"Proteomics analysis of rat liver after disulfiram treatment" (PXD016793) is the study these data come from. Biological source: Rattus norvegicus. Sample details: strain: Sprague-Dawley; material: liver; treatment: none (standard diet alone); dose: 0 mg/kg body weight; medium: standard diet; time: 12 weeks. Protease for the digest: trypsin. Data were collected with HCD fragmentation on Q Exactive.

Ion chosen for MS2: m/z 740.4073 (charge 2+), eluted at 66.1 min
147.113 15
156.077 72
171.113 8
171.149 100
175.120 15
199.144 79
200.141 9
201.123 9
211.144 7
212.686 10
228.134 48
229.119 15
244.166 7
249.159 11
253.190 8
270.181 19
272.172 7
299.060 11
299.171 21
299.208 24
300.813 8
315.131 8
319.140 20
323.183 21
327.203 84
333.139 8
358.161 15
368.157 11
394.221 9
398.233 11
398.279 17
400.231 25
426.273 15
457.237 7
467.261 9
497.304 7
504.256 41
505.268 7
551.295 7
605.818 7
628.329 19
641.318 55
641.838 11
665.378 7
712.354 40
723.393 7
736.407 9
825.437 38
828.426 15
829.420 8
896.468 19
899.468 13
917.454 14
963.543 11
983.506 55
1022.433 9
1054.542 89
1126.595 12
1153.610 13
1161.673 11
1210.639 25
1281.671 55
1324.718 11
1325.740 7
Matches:
* VVAGVASALAHK(cam)YH - 85%
* VVAGVASALAH(cam)KYH - 5%
Modifications: carbamidomethylation on K12; Chemical formula: C67H106N20O18; Share of listed intensity explained: 72%; Measured neutral mass: 1478.800 Da; Order taken from the database: none
Fragment annotation under the best match: 156.077 = y1 | 171.113 = int(VA) | 171.149 = a2 | 199.144 = b2 | 228.134 = int(VAG) | 270.181 = b3 | 299.171 = int(AGVA) | 299.208 = a4 | 319.140 = y2 | 323.183 = int(HK(cam)) | 327.203 = b4 | 394.221 = int(AHK(cam)) | 398.279 = a5 | 426.273 = b5 | 497.304 = b6 | 504.256 = y3 | 605.818 = y11++ | 641.318 = y4 | 712.354 = y5 | 825.437 = y6 | 896.468 = y7 | 983.506 = y8 | 1054.542 = y9 | 1153.610 = y10 | 1161.673 = b12 | 1210.639 = y11 | 1281.671 = y12